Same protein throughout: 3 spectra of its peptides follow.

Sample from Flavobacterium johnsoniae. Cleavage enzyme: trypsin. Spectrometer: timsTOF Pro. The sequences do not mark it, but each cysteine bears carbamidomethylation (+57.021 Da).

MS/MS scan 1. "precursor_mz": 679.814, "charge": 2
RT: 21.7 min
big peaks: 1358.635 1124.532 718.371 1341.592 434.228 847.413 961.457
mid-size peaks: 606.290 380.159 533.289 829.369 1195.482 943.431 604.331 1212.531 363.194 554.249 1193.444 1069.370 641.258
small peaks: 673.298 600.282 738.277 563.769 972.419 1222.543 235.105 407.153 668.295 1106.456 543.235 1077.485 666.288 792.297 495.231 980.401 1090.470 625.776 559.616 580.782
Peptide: FSYNENAVASEK
Match probability: 99%
Alternatives: none found
What each peak is:
363.194: y3
434.228: y4
533.289: y5
604.331: y6
718.371: y7
847.413: y8
961.457: y9
1124.532: y10
606.290: y11++
235.105: b2
641.258: b5
1212.531: b11
943.431: y9-H2O
554.249: y10-NH3++
380.159: b3-H2O
738.277: b6-NH3
1195.482: b11-NH3

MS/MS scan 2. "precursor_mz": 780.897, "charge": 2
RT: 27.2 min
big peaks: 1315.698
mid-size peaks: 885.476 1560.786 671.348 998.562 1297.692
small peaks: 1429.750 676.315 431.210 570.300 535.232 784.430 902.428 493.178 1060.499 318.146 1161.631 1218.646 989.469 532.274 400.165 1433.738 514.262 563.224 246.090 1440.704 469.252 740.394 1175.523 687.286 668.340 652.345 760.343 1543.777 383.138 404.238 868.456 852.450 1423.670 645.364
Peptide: MNPGYITLTTHNAK
Match probability: 99%
Alternatives: none found
What each peak is:
469.252: y4
570.300: y5
671.348: y6
784.430: y7
885.476: y8
998.562: y9
1161.631: y10
1218.646: y11
1315.698: y12
1429.750: y13
246.090: b2
400.165: b4
563.224: b5
676.315: b6
868.456: y8-NH3
1297.692: y12-H2O
383.138: b4-NH3
535.232: a5
1560.786: precursor
318.146: int. PGY
532.274: int. PGYIT
645.364: int. PGYITL

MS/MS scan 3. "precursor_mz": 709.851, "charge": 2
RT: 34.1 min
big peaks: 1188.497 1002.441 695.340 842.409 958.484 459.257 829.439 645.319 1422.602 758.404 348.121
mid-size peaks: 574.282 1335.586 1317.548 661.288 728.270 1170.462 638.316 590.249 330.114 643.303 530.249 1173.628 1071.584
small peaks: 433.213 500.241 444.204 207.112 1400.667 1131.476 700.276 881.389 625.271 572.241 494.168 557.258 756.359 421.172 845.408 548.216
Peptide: MDTIEALADPSQK
Match probability: 99%
Alternatives: none found
What each peak is:
459.257: y4
574.282: y5
645.319: y6
758.404: y7
829.439: y8
958.484: y9
348.121: b3
590.249: b5
661.288: b6
845.408: b8
557.258: y5-NH3
330.114: b3-H2O
572.241: b5-H2O
756.359: b7-H2O

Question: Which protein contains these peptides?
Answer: Helix-turn-helix domain-containing protein (SAMN05444388_108178, A0A1M5RKF6).

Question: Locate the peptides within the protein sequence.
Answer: MNPGYITLTTHNAK (242-255), FSYNENAVASEK (484-495), MDTIEALADPSQK (506-518).

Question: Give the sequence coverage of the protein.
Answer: 39 of the 759 residues, or 5%.